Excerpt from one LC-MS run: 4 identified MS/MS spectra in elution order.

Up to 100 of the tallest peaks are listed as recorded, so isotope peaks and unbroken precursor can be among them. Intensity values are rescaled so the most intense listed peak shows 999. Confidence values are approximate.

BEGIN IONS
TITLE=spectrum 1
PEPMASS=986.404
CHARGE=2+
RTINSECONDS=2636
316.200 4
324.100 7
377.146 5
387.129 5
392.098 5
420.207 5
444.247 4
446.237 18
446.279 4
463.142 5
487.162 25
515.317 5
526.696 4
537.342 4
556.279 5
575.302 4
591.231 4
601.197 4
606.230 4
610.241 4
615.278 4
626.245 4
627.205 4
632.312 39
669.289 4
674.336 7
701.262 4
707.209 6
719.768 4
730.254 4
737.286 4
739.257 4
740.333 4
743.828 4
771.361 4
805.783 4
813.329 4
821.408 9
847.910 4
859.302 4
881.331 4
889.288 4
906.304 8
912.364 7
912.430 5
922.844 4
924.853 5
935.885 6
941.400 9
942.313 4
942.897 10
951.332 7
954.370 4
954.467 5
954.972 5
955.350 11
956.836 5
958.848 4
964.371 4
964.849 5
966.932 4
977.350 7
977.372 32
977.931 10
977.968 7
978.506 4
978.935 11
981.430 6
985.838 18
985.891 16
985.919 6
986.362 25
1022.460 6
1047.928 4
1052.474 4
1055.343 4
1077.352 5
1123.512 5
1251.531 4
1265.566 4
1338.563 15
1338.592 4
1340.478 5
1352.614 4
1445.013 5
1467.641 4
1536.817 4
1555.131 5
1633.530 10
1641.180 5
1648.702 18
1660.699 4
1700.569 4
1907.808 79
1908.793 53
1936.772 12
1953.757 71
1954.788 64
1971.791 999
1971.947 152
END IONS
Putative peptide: C(cam)YYFSNDKM(ox)DWPSSR (confidence 0.90)
Annotated peaks: 324.100 = b2 | 446.237 = y4 | 487.162 = b3 | 615.278 = y5-NH3 | 632.312 = y5 | 1022.460 = y8 | 1251.531 = y10 | 1338.563 = y11 | 1340.478 = b10 | 1467.641 = y12-H2O | 1648.702 = y13 | 1971.791 = precursor

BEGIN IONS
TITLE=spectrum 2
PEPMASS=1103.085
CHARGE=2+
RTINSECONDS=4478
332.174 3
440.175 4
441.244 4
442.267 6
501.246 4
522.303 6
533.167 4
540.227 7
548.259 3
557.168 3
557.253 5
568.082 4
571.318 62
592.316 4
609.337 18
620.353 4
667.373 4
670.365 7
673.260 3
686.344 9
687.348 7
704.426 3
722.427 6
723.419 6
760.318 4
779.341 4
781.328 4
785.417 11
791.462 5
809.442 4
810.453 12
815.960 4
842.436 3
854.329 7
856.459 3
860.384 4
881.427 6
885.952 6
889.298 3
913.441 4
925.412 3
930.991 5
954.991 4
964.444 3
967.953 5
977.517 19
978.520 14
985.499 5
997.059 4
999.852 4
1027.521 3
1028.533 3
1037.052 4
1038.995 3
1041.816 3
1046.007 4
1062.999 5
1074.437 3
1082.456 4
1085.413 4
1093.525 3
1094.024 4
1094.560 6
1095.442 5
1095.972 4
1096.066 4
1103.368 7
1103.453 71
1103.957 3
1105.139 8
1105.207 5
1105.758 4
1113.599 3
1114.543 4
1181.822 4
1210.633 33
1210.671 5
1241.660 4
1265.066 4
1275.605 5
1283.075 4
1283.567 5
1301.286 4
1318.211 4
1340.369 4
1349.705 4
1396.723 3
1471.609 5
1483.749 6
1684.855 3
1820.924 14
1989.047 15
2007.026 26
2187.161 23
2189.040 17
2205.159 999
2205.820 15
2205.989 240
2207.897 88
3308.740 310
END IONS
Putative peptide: VVVSHSLSWPGSLAVDPIGER (confidence 0.90)
Annotated peaks: 522.303 = b5 | 571.318 = y5 | 609.337 = b6 | 686.344 = y6 | 687.348 = y6 M+1 | 722.427 = b7 | 785.417 = y7 | 809.442 = b8 | 842.436 = y16++ | 856.459 = y8 | 977.517 = b9-H2O | 978.520 = b9-H2O M+1 | 1094.560 = precursor-NH3++ | 1113.599 = y11 | 1210.633 = y12 | 1349.705 = b13 | 1396.723 = y13 | 1483.749 = y14 | 1820.924 = y17 | 1989.047 = y19-H2O | 2007.026 = y19 | 2205.159 = precursor

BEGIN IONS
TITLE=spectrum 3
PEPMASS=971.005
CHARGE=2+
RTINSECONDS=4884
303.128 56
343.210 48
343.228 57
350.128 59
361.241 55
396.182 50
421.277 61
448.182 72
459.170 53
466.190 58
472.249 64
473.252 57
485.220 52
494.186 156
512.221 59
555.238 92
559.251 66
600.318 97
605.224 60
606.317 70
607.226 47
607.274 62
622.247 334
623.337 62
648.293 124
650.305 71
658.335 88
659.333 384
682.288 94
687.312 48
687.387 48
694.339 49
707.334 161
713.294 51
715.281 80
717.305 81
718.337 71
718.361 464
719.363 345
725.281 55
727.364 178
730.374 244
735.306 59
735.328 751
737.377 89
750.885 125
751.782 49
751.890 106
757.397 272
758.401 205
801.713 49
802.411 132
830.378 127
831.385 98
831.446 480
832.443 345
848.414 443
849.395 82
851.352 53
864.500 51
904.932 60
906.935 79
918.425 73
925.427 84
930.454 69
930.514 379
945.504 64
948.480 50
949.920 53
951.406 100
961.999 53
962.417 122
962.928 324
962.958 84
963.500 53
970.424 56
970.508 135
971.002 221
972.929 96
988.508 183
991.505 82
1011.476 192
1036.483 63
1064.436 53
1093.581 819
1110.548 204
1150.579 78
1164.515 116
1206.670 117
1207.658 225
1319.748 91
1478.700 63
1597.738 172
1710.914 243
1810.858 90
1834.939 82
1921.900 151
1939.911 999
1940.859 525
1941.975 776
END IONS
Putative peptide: SGGEYQLIYVLNQDTIK (confidence 0.99)
Annotated peaks: 343.228 = y3-H2O | 361.241 = y3 | 466.190 = a5 | 494.186 = b5 | 605.224 = b6-NH3 | 622.247 = b6 | 707.334 = a7 | 717.305 = b7-H2O | 718.361 = y6 | 719.363 = y6 M+1 | 735.328 = b7 | 831.446 = y7 | 832.443 = y7 M+1 | 848.414 = b8 | 930.514 = y8 | 961.999 = precursor-H2O++ | 971.002 = precursor++ | 1011.476 = b9 | 1093.581 = y9 | 1110.548 = b10 | 1206.670 = y10 | 1319.748 = y11

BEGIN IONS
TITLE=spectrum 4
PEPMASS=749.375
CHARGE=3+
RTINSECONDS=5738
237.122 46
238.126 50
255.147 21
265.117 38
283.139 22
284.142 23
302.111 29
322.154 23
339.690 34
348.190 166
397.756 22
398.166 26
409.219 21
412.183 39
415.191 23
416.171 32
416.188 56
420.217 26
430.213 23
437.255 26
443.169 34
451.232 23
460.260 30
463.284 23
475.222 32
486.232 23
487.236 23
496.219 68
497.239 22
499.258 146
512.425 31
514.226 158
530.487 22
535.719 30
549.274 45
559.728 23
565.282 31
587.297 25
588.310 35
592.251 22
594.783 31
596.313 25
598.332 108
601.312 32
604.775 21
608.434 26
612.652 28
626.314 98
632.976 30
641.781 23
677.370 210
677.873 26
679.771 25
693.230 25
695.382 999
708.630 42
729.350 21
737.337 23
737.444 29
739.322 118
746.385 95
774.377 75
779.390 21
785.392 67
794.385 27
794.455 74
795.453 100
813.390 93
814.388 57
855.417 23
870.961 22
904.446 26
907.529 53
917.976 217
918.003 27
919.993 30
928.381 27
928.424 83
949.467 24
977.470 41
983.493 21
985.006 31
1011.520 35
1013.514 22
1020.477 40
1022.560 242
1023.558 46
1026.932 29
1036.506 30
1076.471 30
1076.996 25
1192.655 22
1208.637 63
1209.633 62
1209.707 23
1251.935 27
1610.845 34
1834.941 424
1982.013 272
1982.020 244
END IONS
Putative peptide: TYFPETWIWDLVPVGHTGK (confidence 0.99)
Annotated peaks: 237.122 = a2 | 265.117 = b2 | 302.111 = internal WD | 348.190 = y7++ | 412.183 = b3 | 499.258 = y5 | 514.226 = internal PETW | 549.274 = internal PVGHTG | 587.297 = internal TWIW | 596.313 = y11-NH3++ | 598.332 = y6 | 677.370 = y7-H2O | 695.382 = y7 | 739.322 = b6 | 794.455 = y8 | 813.390 = internal PETWIW | 814.388 = internal PETWIW M+1 | 907.529 = y9 | 917.976 = y16++ | 1020.477 = b8-H2O | 1022.560 = y10 | 1023.558 = y10 M+1 | 1208.637 = y11 | 1209.633 = y11 M+1 | 1834.941 = y16 | 1982.020 = y17

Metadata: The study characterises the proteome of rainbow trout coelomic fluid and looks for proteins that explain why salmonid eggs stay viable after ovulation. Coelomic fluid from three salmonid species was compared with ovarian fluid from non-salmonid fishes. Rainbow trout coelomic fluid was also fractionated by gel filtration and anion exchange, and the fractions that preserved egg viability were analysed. Digestion protease: trypsin. For these measurements the instrument was timsTOF Pro.